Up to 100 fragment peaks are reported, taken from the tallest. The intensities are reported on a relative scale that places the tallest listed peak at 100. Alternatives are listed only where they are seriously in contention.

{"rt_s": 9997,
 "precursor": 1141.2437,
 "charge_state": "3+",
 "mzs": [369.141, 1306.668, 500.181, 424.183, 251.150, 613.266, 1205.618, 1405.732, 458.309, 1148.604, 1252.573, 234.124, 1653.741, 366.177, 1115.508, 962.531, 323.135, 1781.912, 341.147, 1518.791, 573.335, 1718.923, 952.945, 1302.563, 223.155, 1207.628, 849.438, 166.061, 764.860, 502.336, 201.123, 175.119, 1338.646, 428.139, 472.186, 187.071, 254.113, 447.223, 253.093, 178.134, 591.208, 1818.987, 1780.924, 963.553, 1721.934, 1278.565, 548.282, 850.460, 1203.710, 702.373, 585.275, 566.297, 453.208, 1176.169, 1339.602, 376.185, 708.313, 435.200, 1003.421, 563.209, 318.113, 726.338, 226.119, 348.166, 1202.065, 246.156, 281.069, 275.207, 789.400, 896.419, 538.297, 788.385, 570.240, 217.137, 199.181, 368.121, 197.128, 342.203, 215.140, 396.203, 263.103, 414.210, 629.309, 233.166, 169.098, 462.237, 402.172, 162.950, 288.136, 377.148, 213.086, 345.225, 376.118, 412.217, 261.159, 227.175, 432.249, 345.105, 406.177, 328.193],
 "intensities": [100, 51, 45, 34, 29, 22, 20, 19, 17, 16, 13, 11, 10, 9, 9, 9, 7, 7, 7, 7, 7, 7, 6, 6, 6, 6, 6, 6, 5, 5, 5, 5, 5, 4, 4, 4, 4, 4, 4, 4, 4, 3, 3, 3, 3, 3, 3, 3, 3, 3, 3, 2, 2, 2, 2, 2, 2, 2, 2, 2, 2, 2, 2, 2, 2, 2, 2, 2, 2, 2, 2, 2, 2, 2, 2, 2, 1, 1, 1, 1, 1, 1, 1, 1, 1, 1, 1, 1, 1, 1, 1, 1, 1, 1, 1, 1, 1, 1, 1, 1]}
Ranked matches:
1) LHDSISEEGFHYLLFDLVTGGELFEDIVAR	0.65
2) LHDSISEEGFHYLIFDLVTGGELFEDIVAR	0.25
Leucine and isoleucine cannot be told apart here.
Fragment annotation for the first candidate: 1306.668: y12, 251.150: b2, 1205.618: y11, 1405.732: y13, 458.309: y4, 1148.604: y10, 1252.573: b11, 366.177: b3, 1115.508: b10, 962.531: y8, 1518.791: y14, 573.335: y5, 223.155: a2, 849.438: y7, 764.860: b13++, 175.119: y1, 447.223: int(GELF), 1780.924: y16, 548.282: b5-H2O, 702.373: y6, 566.297: b5, 453.208: b4, 376.185: int(LFD), 708.313: b12++, 435.200: b4-H2O, 348.166: b3-H2O, 246.156: y2, 538.297: a5, 345.225: y3, 328.193: y3-NH3

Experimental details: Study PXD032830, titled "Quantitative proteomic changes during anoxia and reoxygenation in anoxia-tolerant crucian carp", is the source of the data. The study asks how the proteome of the anoxia-tolerant crucian carp responds to anoxia and reoxygenation. Brain, heart and liver from fish kept in normoxia, five days of anoxia, or five days of anoxia plus one day of reoxygenation (six fish per group) were analysed by label-free proteomics. The protein sample was treated with trypsin for digestion. Acquisition instrument: Q Exactive.